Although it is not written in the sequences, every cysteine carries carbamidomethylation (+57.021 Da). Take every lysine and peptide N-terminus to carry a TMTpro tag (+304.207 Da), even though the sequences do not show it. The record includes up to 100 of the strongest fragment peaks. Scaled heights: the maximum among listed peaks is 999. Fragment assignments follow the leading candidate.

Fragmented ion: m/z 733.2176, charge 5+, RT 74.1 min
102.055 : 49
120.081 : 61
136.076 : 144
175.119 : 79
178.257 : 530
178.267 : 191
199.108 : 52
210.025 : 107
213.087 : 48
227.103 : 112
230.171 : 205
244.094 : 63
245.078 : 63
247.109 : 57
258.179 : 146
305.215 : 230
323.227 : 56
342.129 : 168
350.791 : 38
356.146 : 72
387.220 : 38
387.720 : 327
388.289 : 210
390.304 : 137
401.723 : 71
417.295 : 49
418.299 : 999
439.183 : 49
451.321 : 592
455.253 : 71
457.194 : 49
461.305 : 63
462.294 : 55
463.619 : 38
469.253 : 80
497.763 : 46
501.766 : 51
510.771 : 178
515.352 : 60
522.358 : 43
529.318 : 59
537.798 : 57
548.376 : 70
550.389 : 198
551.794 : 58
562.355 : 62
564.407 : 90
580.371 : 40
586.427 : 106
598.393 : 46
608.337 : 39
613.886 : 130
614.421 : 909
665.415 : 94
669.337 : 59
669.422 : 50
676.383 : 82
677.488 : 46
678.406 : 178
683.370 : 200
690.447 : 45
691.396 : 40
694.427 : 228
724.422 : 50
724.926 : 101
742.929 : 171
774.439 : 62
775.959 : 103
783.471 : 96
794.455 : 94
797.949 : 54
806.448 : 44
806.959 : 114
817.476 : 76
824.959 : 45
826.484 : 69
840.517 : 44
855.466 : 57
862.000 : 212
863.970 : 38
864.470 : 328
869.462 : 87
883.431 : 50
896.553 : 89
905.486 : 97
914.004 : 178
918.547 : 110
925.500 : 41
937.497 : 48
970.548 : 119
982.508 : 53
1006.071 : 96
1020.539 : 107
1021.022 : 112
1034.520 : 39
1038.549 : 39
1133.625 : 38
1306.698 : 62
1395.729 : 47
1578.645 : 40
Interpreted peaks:
| m/z | ion |
|---|---|
| 451.321 | y1 |
| 550.389 | y2 |
| 665.415 | y3 |
| 794.455 | y4 |
| 613.886 | y5(2+) |
| 678.406 | y6(2+) |
| 742.929 | y7(2+) |
| 806.959 | y8(2+) |
| 864.470 | y9(2+) |
| 914.004 | y10(2+) |
| 970.548 | y11(2+) |
| 1006.071 | y12(2+) |
| 418.299 | b1 |
| 515.352 | b2 |
| 614.421 | b3 |
| 840.517 | b5 |
| 694.427 | b7(2+) |
| 775.959 | b8(2+) |
| 826.484 | b9(2+) |
| 862.000 | b10(2+) |
| 918.547 | b11(2+) |
| 797.949 | y8-H2O(2+) |
| 855.466 | y9-H2O(2+) |
| 905.486 | y10-NH3(2+) |
| 817.476 | b9-H2O(2+) |
| 390.304 | a1 |
| 586.427 | a3 |
| 199.108 | int PE-CO |
| 227.103 | int PE |
| 244.094 | int DQ |
| 245.078 | int ED |
| 342.129 | int PED |
| 562.355 | int EK |
| 691.396 | int EEK |
| 937.497 | int PEDKY |
| 1038.549 | int PEDKYT |
| 102.055 | imm E |
| 136.076 | imm Y |
| 305.215 | cleaved tag |
Best match: IPVPEDKYTALVDQEEKEDVK
Probability: 0.99
Alternatives: -
Mods: only the fixed ones
Molecular formula: C140[13C]28H273N29[15N]8O51
Calculated mass: 3661.0608 Da
Error: -2.5 ppm
Share of listed intensity explained: 56%
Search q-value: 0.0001

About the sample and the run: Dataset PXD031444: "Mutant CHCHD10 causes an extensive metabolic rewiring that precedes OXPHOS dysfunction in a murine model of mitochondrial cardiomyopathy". Organism: Mus musculus. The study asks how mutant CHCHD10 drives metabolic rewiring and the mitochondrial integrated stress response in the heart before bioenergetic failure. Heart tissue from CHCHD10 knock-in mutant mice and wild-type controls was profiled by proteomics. Sample conditions: material: heart. Proteins were digested with trypsin. Acquisition: HCD on Orbitrap Fusion Lumos.